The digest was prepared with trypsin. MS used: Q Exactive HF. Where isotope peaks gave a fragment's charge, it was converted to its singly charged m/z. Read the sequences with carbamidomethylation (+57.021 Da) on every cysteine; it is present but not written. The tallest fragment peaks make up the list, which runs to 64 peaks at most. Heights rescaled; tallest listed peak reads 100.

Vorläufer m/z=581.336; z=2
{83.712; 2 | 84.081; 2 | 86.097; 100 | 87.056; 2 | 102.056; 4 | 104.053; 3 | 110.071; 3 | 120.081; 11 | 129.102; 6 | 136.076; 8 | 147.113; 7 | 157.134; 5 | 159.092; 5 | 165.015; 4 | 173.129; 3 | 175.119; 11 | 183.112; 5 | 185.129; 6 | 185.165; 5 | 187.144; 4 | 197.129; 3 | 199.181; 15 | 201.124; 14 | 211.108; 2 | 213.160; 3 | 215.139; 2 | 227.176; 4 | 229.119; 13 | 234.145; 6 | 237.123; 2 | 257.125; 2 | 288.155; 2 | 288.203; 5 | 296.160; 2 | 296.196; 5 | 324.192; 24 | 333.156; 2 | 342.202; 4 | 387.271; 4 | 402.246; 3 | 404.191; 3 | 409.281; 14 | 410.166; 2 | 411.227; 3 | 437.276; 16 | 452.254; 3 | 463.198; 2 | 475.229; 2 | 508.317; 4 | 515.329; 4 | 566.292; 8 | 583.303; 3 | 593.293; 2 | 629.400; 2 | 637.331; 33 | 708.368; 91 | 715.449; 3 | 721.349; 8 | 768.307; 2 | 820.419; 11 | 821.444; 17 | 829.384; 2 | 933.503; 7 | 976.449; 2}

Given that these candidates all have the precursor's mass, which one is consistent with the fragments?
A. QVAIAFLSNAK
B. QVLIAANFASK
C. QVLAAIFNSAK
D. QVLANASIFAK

Select B (QVLIAANFASK). How many b and y ions does each candidate match? 1 for A, 8 for B, 4 for C and 3 for D.

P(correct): 99%
Annotated peaks: 84.08 immonium K-17, 86.10 immonium L/I, 87.06 immonium N, 120.08 immonium F, 129.10 y1-18, 147.11 y1, 157.13 int IA-28, 185.13 int IA, 185.17 int VL-28, 199.18 int LI-28, 211.11 b2-17, 213.16 int VL, 227.18 int LI, 234.15 y2, 257.13 int AAN, 288.16 y3-17, 324.19 b3-17, 333.16 int ANF, 404.19 int AANF, 411.23 y8^2, 437.28 b4-17, 452.25 y4, 508.32 b5-17, 566.29 y5, 637.33 y6, 708.37 y7, 821.44 y8